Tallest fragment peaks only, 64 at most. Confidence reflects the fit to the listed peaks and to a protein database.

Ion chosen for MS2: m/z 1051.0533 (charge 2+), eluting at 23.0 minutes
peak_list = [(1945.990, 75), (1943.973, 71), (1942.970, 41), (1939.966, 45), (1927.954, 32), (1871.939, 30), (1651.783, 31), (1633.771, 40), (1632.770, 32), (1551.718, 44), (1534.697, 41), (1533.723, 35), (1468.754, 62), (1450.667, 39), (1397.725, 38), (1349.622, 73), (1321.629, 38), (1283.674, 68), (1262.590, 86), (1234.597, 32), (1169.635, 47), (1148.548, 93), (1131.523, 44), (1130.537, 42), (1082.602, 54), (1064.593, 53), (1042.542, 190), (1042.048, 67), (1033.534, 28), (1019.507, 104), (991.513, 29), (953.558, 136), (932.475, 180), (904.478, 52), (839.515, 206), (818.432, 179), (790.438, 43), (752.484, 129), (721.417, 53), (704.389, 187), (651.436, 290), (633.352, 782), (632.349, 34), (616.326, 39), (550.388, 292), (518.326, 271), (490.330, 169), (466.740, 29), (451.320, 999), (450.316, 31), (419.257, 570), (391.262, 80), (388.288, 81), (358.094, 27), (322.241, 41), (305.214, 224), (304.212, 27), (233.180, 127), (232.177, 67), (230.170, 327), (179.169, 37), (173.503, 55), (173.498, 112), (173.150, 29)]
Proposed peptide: [TMTpro]-NVDANNSENSTTVK[TMTpro] (confidence 99%)
Modified residues: a TMTpro tag on the N-terminus and a TMTpro tag on K14
Cleavages seen: 13 of 13
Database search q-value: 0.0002
Observed mass: 2100.092 Da
Interpreted peaks: 451.320: y1 | 550.388: y2 | 651.436: y3 | 752.484: y4 | 839.515: y5 | 953.558: y6 | 1082.602: y7 | 1169.635: y8 | 1283.674: y9 | 1397.725: y10 | 1468.754: y11 | 419.257: b1 | 518.326: b2 | 633.352: b3 | 704.389: b4 | 818.432: b5 | 932.475: b6 | 1019.507: b7 | 1148.548: b8 | 1262.590: b9 | 1349.622: b10 | 1450.667: b11 | 1551.718: b12 | 1064.593: y7-H2O | 616.326: b3-NH3 | 1130.537: b8-H2O | 1131.523: b8-NH3 | 1534.697: b12-NH3 | 1632.770: b13-H2O | 1633.771: b13-NH3 | 391.262: a1 | 490.330: a2 | 790.438: a5 | 904.478: a6 | 991.513: a7 | 1234.597: a9 | 1321.629: a10 | 1042.048: parent-H2O(2+) | 1042.542: parent-NH3(2+) | 305.214: cleaved tag

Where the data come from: Organism(s): Rattus norvegicus. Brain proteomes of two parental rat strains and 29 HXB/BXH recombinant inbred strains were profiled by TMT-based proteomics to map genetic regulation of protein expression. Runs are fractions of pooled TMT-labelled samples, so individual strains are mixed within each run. The sample: material: whole brain. Proteolytic enzyme: trypsin. Spectra from Orbitrap Fusion, fragmentation method HCD.